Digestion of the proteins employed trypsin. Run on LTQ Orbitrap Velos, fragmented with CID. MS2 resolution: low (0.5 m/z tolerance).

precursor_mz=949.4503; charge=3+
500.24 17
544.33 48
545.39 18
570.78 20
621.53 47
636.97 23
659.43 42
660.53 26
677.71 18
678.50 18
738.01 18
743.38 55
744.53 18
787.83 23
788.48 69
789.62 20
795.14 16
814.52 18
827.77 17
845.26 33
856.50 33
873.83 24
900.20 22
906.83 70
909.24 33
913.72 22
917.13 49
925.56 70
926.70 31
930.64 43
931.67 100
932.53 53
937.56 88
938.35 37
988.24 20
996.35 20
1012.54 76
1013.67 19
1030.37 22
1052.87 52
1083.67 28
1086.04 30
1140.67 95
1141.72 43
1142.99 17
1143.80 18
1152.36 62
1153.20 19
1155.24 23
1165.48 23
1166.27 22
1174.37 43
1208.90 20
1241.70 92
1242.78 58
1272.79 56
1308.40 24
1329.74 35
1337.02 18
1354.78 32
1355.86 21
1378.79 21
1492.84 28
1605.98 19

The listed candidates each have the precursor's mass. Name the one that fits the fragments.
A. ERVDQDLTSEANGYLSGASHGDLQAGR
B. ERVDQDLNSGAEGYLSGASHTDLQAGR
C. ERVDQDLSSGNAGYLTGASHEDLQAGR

Candidate C: ERVDQDLSSGNAGYLTGASHEDLQAGR. The counts of b and y ions that match are 16 for A, 15 for B and 30 for C.

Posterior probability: 99%
Peak assignments: 544.33: y5; 659.43: y6; 788.48: y7; 925.56: y8; 1012.54: y9; 1083.67: y10; 1140.67: y11; 570.78: y11^2; 1241.70: y12; 621.53: y12^2; 1354.78: y13; 787.83: y15^2; 909.24: y18^2; 996.35: y20^2; 1052.87: y21^2; 1174.37: y23^2; 906.83: y26^3; 500.24: b4; 743.38: b6; 856.50: b7; 636.97: b12^2; 1329.74: b13; 1492.84: b14; 1605.98: b15; 1152.36: b22^2; 1208.90: b23^2; 1308.40: b25^2; 1337.02: b26^2; 814.52: y16-18^2; 900.20: y18-18^2; 738.01: b14-18^2; 1272.79: b24^2 or b12; 545.39: y5 M+1; 744.53: b6 M+1; 789.62: y7 M+1; 926.70: y8 M+1; 1013.67: y9 M+1; 1141.72: y11 M+1; 1242.78: y12 M+1; 1355.86: y13 M+1